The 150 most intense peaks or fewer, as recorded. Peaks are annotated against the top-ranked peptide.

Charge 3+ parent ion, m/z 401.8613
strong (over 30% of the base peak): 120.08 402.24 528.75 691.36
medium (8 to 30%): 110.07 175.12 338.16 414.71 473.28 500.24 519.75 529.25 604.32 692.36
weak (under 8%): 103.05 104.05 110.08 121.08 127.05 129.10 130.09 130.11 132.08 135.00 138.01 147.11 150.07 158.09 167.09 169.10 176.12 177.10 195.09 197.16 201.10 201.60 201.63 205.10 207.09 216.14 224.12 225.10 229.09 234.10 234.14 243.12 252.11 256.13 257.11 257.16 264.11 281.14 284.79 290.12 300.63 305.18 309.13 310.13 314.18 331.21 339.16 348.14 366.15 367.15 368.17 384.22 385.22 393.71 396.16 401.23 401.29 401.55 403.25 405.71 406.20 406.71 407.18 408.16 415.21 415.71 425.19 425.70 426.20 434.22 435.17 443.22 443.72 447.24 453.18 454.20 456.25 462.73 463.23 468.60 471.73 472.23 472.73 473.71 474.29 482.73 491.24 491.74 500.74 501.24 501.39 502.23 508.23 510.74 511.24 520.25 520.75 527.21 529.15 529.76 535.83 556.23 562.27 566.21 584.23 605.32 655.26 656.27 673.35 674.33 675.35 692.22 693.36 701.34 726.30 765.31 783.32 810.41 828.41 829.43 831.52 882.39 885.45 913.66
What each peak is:
M immonium: 104.05
H immonium: 110.07
F immonium: 120.08
F immonium M+1: 121.08
y1-17: 158.09
GH-28 internal: 167.09
y1: 175.12
y1 M+1: 176.12
a2: 177.10
GH internal: 195.09
y4^2+: 201.63
b2: 205.10
HS-18 internal: 207.09
HS internal: 225.10
GGGG internal: 229.09
GGH internal: 252.11
b6^2+: 257.11
y2-17: 257.16
b7^2+: 300.63
GGGH internal: 309.13
GGGH internal M+1: 310.13
y3-17: 314.18
y3: 331.21
b8^2+: 366.15
y4-17: 385.22
y8-18^2+: 405.71
y8-18^2+ M+1: 406.20
y8-18^2+ M+2: 406.71
y8^2+: 414.71
y8^2+ M+1: 415.21
y8^2+ M+2: 415.71
y9-18^2+: 434.22
y9^2+: 443.22
y5-17: 456.25
y10-18^2+: 462.73
y10-18^2+ M+1: 463.23
y10^2+: 471.73
y10^2+ M+1: 472.23
y10^2+ M+2: 472.73
y5: 473.28
y5 M+1: 474.29
y11-18^2+: 491.24
y11-18^2+ M+1: 491.74
y11^2+: 500.24
y11^2+ M+1: 500.74
y11^2+ M+2: 501.24
y12-18^2+: 519.75
y12-18^2+ M+1: 520.25
y12^2+: 528.75
y12^2+ M+1: 529.25
y12^2+ M+2: 529.76
y6: 604.32
y6 M+1: 605.32
y7-18: 673.35
y7-17: 674.33
y7: 691.36
y7 M+1: 692.36
y7 M+2: 693.36
y8-18: 810.41
y8: 828.41
First choice: FGGGGHSMAAGVR
How sure: 99%
Other contenders: none in contention
PTMs: none
Calculated monoisotopic mass: 1202.5615 Da
Mass error: +0.5 ppm
Intensity explained: 73%
Bond coverage: 11 of 12
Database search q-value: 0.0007

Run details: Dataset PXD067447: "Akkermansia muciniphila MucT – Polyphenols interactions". Origin (species): Akkermansia muciniphila ATCC BAA-835. Conditions of this sample: strain: MucT (ATCC BAA-835); material: cells; medium: basal medium; treatment: vehicle control; time: 21 h. Proteolysis: trypsin. Setup: Orbitrap Exploris 480, HCD.